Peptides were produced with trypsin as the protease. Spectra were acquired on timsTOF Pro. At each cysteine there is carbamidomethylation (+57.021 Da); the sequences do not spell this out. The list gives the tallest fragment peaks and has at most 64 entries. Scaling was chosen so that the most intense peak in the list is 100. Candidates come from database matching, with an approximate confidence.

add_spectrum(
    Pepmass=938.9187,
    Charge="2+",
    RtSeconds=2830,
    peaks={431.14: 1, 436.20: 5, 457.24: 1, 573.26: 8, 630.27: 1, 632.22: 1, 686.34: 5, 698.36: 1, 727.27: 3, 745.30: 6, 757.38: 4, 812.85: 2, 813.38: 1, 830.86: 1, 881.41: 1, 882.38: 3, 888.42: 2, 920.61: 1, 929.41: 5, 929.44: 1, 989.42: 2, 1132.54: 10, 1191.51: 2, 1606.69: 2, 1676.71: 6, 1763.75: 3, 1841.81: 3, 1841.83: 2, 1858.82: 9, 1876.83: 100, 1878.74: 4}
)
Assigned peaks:
436.20  y4
573.26  y5 +H
686.34  y6 +I
757.38  y7 +A
888.42  y8 +M
1132.54  y10 +PF
1676.71  y15
1763.75  y16 +S
882.38  y16^2
630.27  b6
745.30  b7 +D
989.42  b9 +PF
1191.51  b11 +MA
1876.83  parent
Possible identities:
1) ISNGEEDPFMAIHSDSK (confidence 99%)
Modifications: none
Calculated mass: 1875.8309 Da
Error: -4.3 ppm
From protein: Alpha-amylase (LOC113115701, A0A6P6R2C1)
Neutral mass: 1875.823 Da